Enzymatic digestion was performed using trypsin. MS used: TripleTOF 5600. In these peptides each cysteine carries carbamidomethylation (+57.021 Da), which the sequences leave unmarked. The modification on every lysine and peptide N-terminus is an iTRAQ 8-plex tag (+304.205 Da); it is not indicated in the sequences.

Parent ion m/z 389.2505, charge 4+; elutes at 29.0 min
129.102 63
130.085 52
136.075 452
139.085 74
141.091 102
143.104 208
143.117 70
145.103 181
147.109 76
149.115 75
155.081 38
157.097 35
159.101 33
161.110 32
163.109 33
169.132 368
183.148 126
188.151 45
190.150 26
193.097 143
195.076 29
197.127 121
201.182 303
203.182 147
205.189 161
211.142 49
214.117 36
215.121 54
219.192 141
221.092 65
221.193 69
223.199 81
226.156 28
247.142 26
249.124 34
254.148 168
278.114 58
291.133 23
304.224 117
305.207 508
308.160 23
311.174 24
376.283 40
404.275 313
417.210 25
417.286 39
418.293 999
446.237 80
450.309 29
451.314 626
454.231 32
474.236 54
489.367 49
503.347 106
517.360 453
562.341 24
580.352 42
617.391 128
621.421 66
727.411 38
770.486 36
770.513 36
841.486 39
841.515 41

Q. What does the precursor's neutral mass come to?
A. 1552.973 Da. Working: subtract the proton mass 1.00728 from the m/z, then multiply by 4.

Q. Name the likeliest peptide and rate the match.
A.
- LVPVGYGIK: very strong

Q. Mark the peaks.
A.
immonium Y: 136.075
internal-PVG: 254.148
internal-GYG: 278.114
internal-PVGY: 417.210
b1: 418.293
y1: 451.314
a2: 489.367
b2: 517.360
y3: 621.421
b5: 770.513
y5: 841.515

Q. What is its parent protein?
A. Elongation factor 1-beta (EEF1B2, A0ABI7ZC41), residues 177 to 185.

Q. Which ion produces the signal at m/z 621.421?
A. m/z 621.421 is assigned as y3, that is, the last 3 residues (GIK), charge 1+.

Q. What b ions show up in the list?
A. b1, b2 and b5.